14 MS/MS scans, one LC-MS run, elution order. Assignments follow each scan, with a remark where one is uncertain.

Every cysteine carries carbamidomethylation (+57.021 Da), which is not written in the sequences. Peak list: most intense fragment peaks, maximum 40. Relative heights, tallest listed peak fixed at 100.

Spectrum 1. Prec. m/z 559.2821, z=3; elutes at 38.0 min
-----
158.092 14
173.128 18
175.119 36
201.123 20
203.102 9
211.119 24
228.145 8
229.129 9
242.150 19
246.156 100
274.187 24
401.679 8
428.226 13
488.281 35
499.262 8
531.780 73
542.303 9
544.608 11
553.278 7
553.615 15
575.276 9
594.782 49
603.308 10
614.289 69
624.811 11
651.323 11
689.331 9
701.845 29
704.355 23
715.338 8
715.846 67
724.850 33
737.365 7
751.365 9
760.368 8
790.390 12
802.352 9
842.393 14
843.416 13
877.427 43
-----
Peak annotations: {"y1 +R": 175.119, "y2 +A": 246.156, "y4 +LE": 488.281, "y5 +D": 603.308, "y6 +T": 704.355, "y9^2 +TTR": 531.780, "y11^2 +AD": 624.811, "y12^2 +E": 689.331, "y13^2 +A": 724.850, "b2 +AR": 228.145, "b4 +AE": 428.226, "b5 +A": 499.262, "b6 +D": 614.289, "b7 +T": 715.338, "b11^2": 594.782, "b12^2 +L": 651.323, "b13^2 +E": 715.846, "b14^2 +A": 751.365, "y1-17": 158.092, "y2-17": 229.129, "b2-17": 211.119, "prec-18^3": 553.278, "internal TT": 203.102}
Candidates, best first:
1. ARAEADTTRTDLEAR (0.99)
Modified residues: none; Calculated mass: 1674.8285 Da; Error: -2.4 ppm; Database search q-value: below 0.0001

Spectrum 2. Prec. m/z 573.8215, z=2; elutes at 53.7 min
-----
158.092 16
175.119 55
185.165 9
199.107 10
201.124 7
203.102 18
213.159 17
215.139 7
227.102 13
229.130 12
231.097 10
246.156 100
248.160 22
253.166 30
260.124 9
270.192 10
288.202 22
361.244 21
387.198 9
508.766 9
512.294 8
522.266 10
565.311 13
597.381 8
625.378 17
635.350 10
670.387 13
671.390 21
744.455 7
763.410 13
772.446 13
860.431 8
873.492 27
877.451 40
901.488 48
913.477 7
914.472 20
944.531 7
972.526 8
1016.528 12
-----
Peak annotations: {"y1 +R": 175.119, "y2 +A": 246.156, "y4 +FE": 522.266, "y5 +I": 635.350, "y7 +GA": 763.410, "y8 +N": 877.451, "b2 +IR": 270.192, "b5 +NGA": 512.294, "b6 +I": 625.378, "b7 +F": 772.446, "b8 +E": 901.488, "b9 +A": 972.526, "y1-17": 158.092, "y2-17": 229.130, "y8-17": 860.431, "y9-17": 1016.528, "y9-17^2": 508.766, "b2-17": 253.166, "a6": 597.381, "a7": 744.455, "a8": 873.492, "a9": 944.531, "prec-17^2": 565.311}
Candidates, best first:
1. IRNGAIFEAR (0.99)
Modified residues: none; Calculated mass: 1145.6305 Da; Error: -1.8 ppm; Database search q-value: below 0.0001

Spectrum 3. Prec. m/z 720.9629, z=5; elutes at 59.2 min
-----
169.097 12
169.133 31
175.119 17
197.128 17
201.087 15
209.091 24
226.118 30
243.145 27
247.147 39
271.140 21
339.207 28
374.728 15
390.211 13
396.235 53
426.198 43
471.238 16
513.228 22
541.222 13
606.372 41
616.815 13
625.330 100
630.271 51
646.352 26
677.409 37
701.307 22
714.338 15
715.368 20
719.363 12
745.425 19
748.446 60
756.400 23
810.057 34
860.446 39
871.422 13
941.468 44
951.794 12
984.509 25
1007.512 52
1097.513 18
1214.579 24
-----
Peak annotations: {"y6": 715.368, "y8 +PE": 941.468, "y8^2": 471.238, "y23^2": 1214.579, "y23^3": 810.057, "y27^3": 951.794, "b4": 396.235, "b5^2 +P": 247.147, "b6 +I": 606.372, "b7 +A": 677.409, "b7^2": 339.207, "b8 +A": 748.446, "b8^2": 374.728, "y4-18^2": 243.145, "internal PVND": 426.198}
Candidates, best first:
1. RAPAPIAAPVNDPPMHGAKPADTPSAEPEPDREAK (0.60)

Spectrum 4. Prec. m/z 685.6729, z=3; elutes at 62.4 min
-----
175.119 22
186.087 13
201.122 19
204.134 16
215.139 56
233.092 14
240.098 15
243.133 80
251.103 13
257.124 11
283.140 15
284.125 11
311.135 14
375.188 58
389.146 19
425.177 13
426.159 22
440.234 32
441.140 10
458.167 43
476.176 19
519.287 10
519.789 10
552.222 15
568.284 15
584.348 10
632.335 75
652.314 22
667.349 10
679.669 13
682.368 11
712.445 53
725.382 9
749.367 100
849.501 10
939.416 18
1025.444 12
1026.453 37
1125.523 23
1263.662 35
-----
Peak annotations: {"y6": 712.445, "y7 +H": 849.501, "y9^2 +GM": 519.287, "y11 +PE": 1263.662, "y11^2": 632.335, "y13^2 +SV": 725.382, "b2 +QG": 186.087, "b3 +A": 257.124, "b3-17": 240.098, "b4-17": 311.135, "b5-18": 425.177, "b5-17": 426.159, "prec-18^3": 679.669, "internal PEG": 284.125, "internal PEGMH": 552.222, "y9^2+i": 519.789}
Candidates, best first:
1. QGAADYSVPEGMHPNVVRK (0.90)
Modified residues: none; Calculated mass: 2054.0004 Da; Error: -1.7 ppm; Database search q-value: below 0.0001

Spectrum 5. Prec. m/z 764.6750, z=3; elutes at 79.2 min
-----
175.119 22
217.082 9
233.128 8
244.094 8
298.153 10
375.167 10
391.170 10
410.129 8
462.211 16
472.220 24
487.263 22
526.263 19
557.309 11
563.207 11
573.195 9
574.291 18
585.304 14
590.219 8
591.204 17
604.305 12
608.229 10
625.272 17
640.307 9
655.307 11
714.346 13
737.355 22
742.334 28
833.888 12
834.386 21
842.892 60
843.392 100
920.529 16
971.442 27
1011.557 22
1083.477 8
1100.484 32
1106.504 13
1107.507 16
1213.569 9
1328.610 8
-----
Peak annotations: {"y1 +R": 175.119, "y4 +TSY": 526.263, "y5 +E": 655.307, "y6 +S": 742.334, "y7 +T": 843.392, "y8 +Q": 971.442, "y9 +E": 1100.484, "y10 +I": 1213.569, "y14^2": 842.892, "b6": 608.229, "y14-18^2": 833.888, "y14-17^2": 834.386, "b6-18": 590.219, "b6-17": 591.204, "internal SE": 217.082, "internal NE": 244.094, "internal PYN": 375.167, "internal PPYN": 472.220, "internal PPYNI": 585.304, "internal PPYNIE": 714.346}
Candidates, best first:
1. SGNEGYPPYNIEQTSETSYR (0.90)
Modified residues: none; Calculated mass: 2290.9978 Da; Error: +2.3 ppm; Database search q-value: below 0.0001

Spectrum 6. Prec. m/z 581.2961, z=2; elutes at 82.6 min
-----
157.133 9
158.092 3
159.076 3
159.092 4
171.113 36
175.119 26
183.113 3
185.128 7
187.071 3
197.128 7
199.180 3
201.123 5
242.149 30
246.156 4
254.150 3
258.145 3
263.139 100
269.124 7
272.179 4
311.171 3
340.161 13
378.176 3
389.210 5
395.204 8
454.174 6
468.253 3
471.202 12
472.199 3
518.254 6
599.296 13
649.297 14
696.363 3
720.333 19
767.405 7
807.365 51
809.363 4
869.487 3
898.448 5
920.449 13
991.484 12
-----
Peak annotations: {"y1 +R": 175.119, "y3 +VD": 389.210, "y4 +E": 518.254, "y5 +M": 649.297, "y6 +A": 720.333, "y7 +S": 807.365, "y8 +L": 920.449, "y9 +A": 991.484, "b2 +GL": 171.113, "b3 +A": 242.149, "y1-17": 158.092, "internal LA-28": 157.133, "internal SA": 159.076, "internal LS-18": 183.113, "internal LA": 185.128, "internal LS": 201.123}
Candidates, best first:
1. GLALSAMEVDR (0.90)
Modified residues: none; Calculated mass: 1160.5860 Da; Error: -7.1 ppm; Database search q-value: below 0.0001

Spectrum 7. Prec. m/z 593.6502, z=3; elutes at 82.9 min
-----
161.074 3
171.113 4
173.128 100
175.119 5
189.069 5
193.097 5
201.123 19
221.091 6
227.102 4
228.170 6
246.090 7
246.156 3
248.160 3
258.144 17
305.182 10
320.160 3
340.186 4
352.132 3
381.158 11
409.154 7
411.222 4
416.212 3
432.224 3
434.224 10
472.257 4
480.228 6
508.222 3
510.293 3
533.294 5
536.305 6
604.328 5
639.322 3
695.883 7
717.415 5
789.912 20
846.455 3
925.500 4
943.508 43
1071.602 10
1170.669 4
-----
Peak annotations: {"y2 +TK": 248.160, "y3 +G": 305.182, "y4 +E": 434.224, "y5 +V": 533.294, "y6 +A": 604.328, "y7 +L": 717.415, "y8 +E": 846.455, "y9 +P": 943.508, "y9^2": 472.257, "y10 +K": 1071.602, "y10^2": 536.305, "y11 +V": 1170.669, "y13^2 +GY": 695.883, "y15^2 +GM": 789.912, "b2 +SI": 201.123, "b3 +G": 258.144, "y4-18": 416.212, "y9-18": 925.500, "a2": 173.128, "internal GM-28": 161.074, "internal IG": 171.113, "internal GM": 189.069, "internal GY-28": 193.097, "internal GY": 221.091, "internal PE": 227.102, "internal VK": 228.170, "internal GMG": 246.090, "internal GYV": 320.160, "internal PEL": 340.186, "internal MGY": 352.132, "internal GMGY": 409.154, "internal PELA": 411.222, "internal PELAV": 510.293}
Candidates, best first:
1. SIGMGYVKPELAVEGTK (0.99)
Modified residues: none; Calculated mass: 1777.9284 Da; Error: +0.2 ppm; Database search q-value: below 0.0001

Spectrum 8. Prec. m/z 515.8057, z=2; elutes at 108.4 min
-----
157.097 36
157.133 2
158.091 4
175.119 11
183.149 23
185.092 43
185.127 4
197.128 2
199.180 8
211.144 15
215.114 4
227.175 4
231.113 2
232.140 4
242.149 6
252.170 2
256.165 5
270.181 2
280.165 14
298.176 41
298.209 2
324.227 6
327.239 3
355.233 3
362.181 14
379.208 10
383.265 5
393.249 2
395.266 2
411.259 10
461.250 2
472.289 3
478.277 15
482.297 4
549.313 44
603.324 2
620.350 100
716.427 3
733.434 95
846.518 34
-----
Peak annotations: {"y1 +R": 175.119, "y2 +G": 232.140, "y3 +F": 379.208, "y4 +V": 478.277, "y5 +A": 549.313, "y6 +A": 620.350, "y7 +L": 733.434, "y8 +I": 846.518, "y9^2 +P": 472.289, "b2 +SP": 185.092, "b3 +I": 298.176, "b4 +L": 411.259, "b5 +A": 482.297, "y1-17": 158.091, "y2-17": 215.114, "y3-17": 362.181, "y4-17": 461.250, "y6-17": 603.324, "b3-18": 280.165, "b4-18": 393.249, "a2": 157.097, "a3": 270.181, "a4": 383.265, "internal LA-28": 157.133, "internal PI-28": 183.149, "internal LA": 185.127, "internal IL-28": 199.180, "internal PI": 211.144, "internal IL": 227.175, "internal AAV": 242.149, "internal LAA": 256.165, "internal ILA": 298.209, "internal PIL": 324.227, "internal LAAV": 355.233, "internal PILA": 395.266}
Candidates, best first:
1. SPILAAVFGR (0.99)
Modified residues: none; Calculated mass: 1029.5971 Da; Error: -0.3 ppm; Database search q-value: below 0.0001

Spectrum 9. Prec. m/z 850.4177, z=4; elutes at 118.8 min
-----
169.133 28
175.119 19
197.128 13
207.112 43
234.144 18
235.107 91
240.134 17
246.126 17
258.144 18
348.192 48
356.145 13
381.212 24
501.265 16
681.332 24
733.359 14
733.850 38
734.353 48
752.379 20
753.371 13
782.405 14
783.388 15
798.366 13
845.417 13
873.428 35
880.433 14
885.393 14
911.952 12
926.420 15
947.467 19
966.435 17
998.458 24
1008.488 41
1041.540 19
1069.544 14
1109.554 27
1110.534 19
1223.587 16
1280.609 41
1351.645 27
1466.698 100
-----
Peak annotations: {"y5": 501.265, "y7 +HC": 798.366, "y8 +S": 885.393, "y9 +L": 998.458, "y13": 1466.698, "y13^2": 733.850, "y14^2 +V": 783.388, "y17^2 +GSL": 911.952, "y18^2 +A": 947.467, "b8": 873.428, "b10 +PV": 1069.544, "b13^2 +CLY": 753.371, "y3-17": 258.144, "y11-17": 1223.587, "y12-18": 1351.645, "b7-18^2": 348.192, "internal PV-28": 169.133, "internal PV": 197.128, "internal YA-28": 207.112, "internal YA": 235.107, "internal PEE": 356.145, "y13^2+i": 734.353}
Candidates, best first:
1. GRDIIASCPVCLYAGSLVPEEILSHCPEGAK (0.90)
Modified residues: only the fixed ones; Calculated mass: 3397.6469 Da; Error: -1.5 ppm; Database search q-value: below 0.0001

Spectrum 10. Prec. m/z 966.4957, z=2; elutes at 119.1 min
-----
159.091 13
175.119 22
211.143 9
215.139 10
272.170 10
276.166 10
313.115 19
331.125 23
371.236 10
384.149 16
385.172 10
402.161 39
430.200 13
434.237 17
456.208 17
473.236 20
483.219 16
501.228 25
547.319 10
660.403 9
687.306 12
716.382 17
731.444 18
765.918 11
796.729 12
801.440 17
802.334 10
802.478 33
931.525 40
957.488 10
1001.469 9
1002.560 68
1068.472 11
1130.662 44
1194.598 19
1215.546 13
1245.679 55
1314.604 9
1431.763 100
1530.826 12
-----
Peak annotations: {"y1 +R": 175.119, "y2 +T": 276.166, "y4 +SA": 434.237, "y5 +L": 547.319, "y6 +L": 660.403, "y7 +A": 731.444, "y8 +A": 802.478, "y9 +E": 931.525, "y10 +A": 1002.560, "y11 +K": 1130.662, "y12 +D": 1245.679, "y13 +W": 1431.763, "y13^2": 716.382, "y14 +V": 1530.826, "y14^2": 765.918, "y15^2 +A": 801.440, "b4": 331.125, "b5 +A": 402.161, "b6 +V": 501.228, "b7 +W": 687.306, "b8 +D": 802.334, "b10 +KA": 1001.469, "b4-18": 313.115, "b5-18": 384.149, "b6-18": 483.219, "a6": 473.236, "prec-18^2": 957.488, "immonium W": 159.091}
Candidates, best first:
1. AGSDAVWDKAEAALLSATR (0.99)
Modified residues: none; Calculated mass: 1930.9749 Da; Error: +1.0 ppm; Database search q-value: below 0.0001

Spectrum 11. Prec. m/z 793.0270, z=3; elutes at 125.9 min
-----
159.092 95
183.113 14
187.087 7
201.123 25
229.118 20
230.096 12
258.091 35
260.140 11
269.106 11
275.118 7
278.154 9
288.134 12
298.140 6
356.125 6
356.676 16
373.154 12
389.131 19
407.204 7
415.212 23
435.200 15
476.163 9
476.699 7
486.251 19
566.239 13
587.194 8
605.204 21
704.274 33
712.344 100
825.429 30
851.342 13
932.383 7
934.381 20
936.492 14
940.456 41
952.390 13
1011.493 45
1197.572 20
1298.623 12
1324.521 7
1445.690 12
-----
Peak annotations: {"y2 +MK": 278.154, "y3 +H": 415.212, "y4 +A": 486.251, "y6 +PE": 712.344, "y6^2": 356.676, "y7 +L": 825.429, "y8 +D": 940.456, "y9 +A": 1011.493, "y10 +W": 1197.572, "y11 +T": 1298.623, "y12 +F": 1445.690, "b2 +LD": 229.118, "b6": 704.274, "b8 +EV": 932.383, "a2": 201.123, "internal PC-28": 230.096, "internal PC": 258.091, "internal TW-28": 260.140, "internal HM": 269.106, "internal TW": 288.134, "internal PEA": 298.140, "internal PCM": 389.131, "internal FTW": 435.200, "internal PCMS": 476.163, "internal PEAHM": 566.239, "internal PCMSE": 605.204, "immonium W": 159.092}
Candidates, best first:
1. LDPCMSEVFTWADLPEAHMK (0.99)
Modified residues: only the fixed ones; Calculated mass: 2376.0589 Da; Error: +0.1 ppm; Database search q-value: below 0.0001

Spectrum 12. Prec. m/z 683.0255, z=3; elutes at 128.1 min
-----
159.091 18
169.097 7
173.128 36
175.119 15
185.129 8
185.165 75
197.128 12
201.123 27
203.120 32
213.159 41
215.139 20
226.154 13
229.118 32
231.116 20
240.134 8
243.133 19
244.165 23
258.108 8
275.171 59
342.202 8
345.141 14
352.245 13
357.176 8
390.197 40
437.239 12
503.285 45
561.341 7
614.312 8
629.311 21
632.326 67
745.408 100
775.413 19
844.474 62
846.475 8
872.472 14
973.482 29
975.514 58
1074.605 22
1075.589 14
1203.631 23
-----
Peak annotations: {"y3 +GAK": 275.171, "y4 +D": 390.197, "y5 +I": 503.285, "y6 +E": 632.326, "y7 +L": 745.408, "y8 +V": 844.474, "y9 +M": 975.514, "y11 +EV": 1203.631, "b2 +IV": 213.159, "b9": 973.482, "y2-17": 201.123, "y6-18": 614.312, "a2": 185.165, "internal VM-28": 203.120, "internal LE-28": 215.139, "internal EV": 229.118, "internal VM": 231.116, "internal LE": 243.133, "internal QE": 258.108, "internal VLE": 342.202, "internal SQE": 345.141, "internal QEV": 357.176}
Candidates, best first:
1. IVSTSQEVEVMVLEIDGAK (0.99)
Modified residues: none; Calculated mass: 2046.0555 Da; Error: -0.4 ppm; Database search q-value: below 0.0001

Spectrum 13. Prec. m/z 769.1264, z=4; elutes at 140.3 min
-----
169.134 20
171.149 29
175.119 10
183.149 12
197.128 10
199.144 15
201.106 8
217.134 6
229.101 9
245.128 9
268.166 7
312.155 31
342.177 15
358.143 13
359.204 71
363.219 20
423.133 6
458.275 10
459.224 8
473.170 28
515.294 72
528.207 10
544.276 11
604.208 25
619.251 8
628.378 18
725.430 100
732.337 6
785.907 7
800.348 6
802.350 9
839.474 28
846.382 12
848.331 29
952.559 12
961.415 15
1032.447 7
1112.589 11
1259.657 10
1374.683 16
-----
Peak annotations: {"y1 +R": 175.119, "y3 +PS": 359.204, "y4 +V": 458.275, "y5 +G": 515.294, "y6 +L": 628.378, "y7 +P": 725.430, "y7^2": 363.219, "y8 +N": 839.474, "y9 +L": 952.559, "y10 +C": 1112.589, "y11 +F": 1259.657, "y12 +D": 1374.683, "y14^2 +PV": 785.907, "b2 +VV": 199.144, "b7": 802.350, "y2-17": 245.128, "y3-17": 342.177, "a2": 171.149, "internal VP-28": 169.134, "internal VP": 197.128, "internal PM-28": 201.106, "internal PM": 229.101, "internal PLG": 268.166, "internal PVD": 312.155, "internal PME": 358.143, "internal DFC": 423.133, "internal PVDF": 459.224, "internal PMED": 473.170, "internal PFLAD": 544.276, "internal PMEDM": 604.208, "internal PVDFC": 619.251, "internal PVDFCL": 732.337}
Candidates, best first:
1. VVPMEDMPFLADGTPVDFCLNPLGVPSR (0.99)
Modified residues: only the fixed ones; Calculated mass: 3072.4759 Da; Error: +0.2 ppm; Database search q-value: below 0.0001

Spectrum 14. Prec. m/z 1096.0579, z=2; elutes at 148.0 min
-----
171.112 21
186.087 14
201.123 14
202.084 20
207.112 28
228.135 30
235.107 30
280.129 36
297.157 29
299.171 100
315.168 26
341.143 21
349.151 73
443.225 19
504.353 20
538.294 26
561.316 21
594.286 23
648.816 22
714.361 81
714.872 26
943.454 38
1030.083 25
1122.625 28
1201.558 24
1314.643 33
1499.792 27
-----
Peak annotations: {"y3 +FGG": 280.129, "y6 +LNS": 594.286, "b2 +IG": 171.112, "b3 +Q": 299.171, "b12": 1201.558, "b13 +L": 1314.643, "y4-18": 349.151, "b6-18": 538.294, "internal LNS-18": 297.157, "internal LNS": 315.168, "internal PDQ": 341.143}
Candidates, best first:
1. IGQVGTPDQMSSLLAVLNSFGG (0.90)
Modified residues: none; Calculated mass: 2190.0991 Da; Error: +1.0 ppm; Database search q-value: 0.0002

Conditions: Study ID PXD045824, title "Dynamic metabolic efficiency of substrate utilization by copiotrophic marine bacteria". Organisms in this study: Alteromonas macleodii and Ruegeria pomeroyi DSS-3. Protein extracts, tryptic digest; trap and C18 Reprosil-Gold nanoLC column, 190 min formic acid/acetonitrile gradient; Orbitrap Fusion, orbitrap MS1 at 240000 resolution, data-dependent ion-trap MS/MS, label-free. Experimental condition: strain: DSS-3; material: cells; medium: acetate. Proteins were digested with trypsin. Mass spectrometer: Orbitrap Fusion.